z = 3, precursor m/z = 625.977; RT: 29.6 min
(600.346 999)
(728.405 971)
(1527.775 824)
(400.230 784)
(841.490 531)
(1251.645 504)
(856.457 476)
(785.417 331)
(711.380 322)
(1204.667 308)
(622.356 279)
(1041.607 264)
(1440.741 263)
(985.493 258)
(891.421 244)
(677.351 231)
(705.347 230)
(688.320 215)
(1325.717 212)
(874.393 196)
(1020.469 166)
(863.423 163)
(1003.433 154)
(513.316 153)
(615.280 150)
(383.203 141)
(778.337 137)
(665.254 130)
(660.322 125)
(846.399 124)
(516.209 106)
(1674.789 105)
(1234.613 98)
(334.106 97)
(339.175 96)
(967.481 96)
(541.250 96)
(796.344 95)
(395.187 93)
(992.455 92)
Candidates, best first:
  QARW[Oxidation]FWEAYFQSIK 0.40
Observed mass: 1874.909 Da
Peak assignments:
(600.346 999) (n/a)
(728.405 971) (n/a)
(1527.775 824) (n/a)
(400.230 784) (n/a)
(841.490 531) (n/a)
(1251.645 504) (n/a)
(856.457 476) (y7)
(785.417 331) (y6)
(711.380 322) (n/a)
(1204.667 308) (n/a)
(622.356 279) (y5)
(1041.607 264) (n/a)
(1440.741 263) (n/a)
(985.493 258) (y8)
(891.421 244) (b6)
(677.351 231) (a5)
(705.347 230) (b5)
(688.320 215) (b5-NH3)
(1325.717 212) (n/a)
(874.393 196) (b6-NH3)
(1020.469 166) (b7)
(863.423 163) (n/a)
(1003.433 154) (b7-NH3)
(513.316 153) (n/a)
(615.280 150) (n/a)
(383.203 141) (n/a)
(778.337 137) (n/a)
(665.254 130) (n/a)
(660.322 125) (n/a)
(846.399 124) (n/a)
(516.209 106) (n/a)
(1674.789 105) (n/a)
(1234.613 98) (n/a)
(334.106 97) (n/a)
(339.175 96) (b3-NH3)
(967.481 96) (y8-H2O)
(541.250 96) (b4-NH3)
(796.344 95) (n/a)
(395.187 93) (n/a)
(992.455 92) (n/a)

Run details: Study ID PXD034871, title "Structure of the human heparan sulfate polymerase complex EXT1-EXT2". The sample under study is from Homo sapiens. The proteins underwent trypsin digestion. Spectra were acquired on Q Exactive.